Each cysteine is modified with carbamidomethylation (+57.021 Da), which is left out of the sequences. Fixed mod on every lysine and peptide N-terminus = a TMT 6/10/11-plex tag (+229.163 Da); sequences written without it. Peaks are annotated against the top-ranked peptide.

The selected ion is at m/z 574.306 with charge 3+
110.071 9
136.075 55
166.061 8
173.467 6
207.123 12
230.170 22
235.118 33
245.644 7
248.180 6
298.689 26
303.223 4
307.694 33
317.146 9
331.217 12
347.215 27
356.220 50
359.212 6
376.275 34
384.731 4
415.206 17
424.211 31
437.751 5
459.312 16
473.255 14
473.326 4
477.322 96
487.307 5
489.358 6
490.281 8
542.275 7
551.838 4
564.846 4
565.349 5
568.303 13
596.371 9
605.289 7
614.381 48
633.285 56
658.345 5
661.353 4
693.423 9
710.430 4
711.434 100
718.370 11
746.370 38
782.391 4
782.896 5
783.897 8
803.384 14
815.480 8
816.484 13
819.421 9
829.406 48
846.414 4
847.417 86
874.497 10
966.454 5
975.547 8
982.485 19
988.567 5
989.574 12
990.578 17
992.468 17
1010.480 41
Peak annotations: y1 at 376.275, y2 at 477.322, y3 at 614.381, y3++ at 307.694, y4 at 711.434, y4++ at 356.220, y5 at 874.497, y5++ at 437.751, y6 at 975.547, b1 at 359.212, b2 at 473.255, b3 at 633.285, b4 at 746.370, b5 at 847.417, b6 at 1010.480, y2-H2O at 459.312, y3-H2O at 596.371, y3-H2O++ at 298.689, y4-H2O at 693.423, y4-H2O++ at 347.215, b5-H2O at 829.406, b6-H2O at 992.468, a1 at 331.217, a3 at 605.289, a4 at 718.370, a5 at 819.421, a6 at 982.485, p-H2O+++ at 568.303, internal-PH-CO at 207.123, internal-PH at 235.118, immonium H at 110.071, immonium Y at 136.075, whole tag at 230.170
Candidate: ENCITYPHTK (confident, 99%)
Molecular formula: C70[13C]8H123N17[15N]2O22S
Calculated mass: 1719.9020 Da
Share of listed intensity explained: 80%
Bonds covered: 9 of 9
Source protein: chitinase (CTHT_0018850, G0S2X6)

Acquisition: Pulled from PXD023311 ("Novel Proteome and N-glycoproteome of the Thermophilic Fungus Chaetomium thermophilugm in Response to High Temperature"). This sample is of Thermochaetoides thermophila origin. Sample details: strain: CGMCC 3.17990; material: mycelium; medium: CCM medium; time: 3 days growth; temperature: 30, 50 and 55 °C mixed in one TMT set; fraction: 2. Protease used: trypsin. Run on Q Exactive Plus, fragmented with HCD.